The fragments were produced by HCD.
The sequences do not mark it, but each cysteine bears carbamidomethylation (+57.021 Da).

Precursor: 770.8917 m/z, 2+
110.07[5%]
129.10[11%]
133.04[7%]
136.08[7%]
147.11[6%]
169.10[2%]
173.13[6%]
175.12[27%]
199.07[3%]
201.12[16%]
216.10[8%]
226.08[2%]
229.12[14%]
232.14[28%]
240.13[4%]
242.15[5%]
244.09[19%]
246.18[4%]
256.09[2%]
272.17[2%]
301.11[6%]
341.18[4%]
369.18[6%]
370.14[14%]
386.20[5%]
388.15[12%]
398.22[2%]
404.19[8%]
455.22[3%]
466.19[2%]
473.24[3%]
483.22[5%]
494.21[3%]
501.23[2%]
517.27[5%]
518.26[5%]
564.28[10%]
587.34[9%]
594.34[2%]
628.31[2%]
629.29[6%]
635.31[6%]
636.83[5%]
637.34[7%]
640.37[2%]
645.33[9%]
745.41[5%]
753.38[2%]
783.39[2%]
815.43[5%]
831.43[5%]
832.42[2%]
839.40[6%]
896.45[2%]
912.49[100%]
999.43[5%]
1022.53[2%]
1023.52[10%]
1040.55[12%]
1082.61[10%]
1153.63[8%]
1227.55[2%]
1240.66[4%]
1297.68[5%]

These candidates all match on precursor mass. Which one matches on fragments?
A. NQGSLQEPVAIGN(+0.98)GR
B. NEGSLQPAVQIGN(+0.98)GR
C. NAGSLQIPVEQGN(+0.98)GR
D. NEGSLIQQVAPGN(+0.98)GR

Answer: B, NEGSLQPAVQIGN(+0.98)GR. Matching b and y ions: 5 for A, 17 for B, 3 for C and 11 for D.

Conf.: secure
Explained peaks: 169.10 (internal PA); 173.13 (internal SL-28); 175.12 (y1); 201.12 (internal SL); 216.10 (a2); 226.08 (b2-18); 232.14 (y2); 242.15 (internal LQ); 244.09 (b2); 301.11 (b3); 370.14 (b4-18); 386.20 (internal GSLQ); 388.15 (b4); 404.19 (y4); 483.22 (b5-18); 501.23 (b5); 517.27 (y5); 628.31 (y6-17); 629.29 (b6); 645.33 (y6); 815.43 (y8); 896.45 (b9); 912.49 (y9); 1023.52 (y10-17); 1040.55 (y10); 1153.63 (y11); 1240.66 (y12); 1297.68 (y13)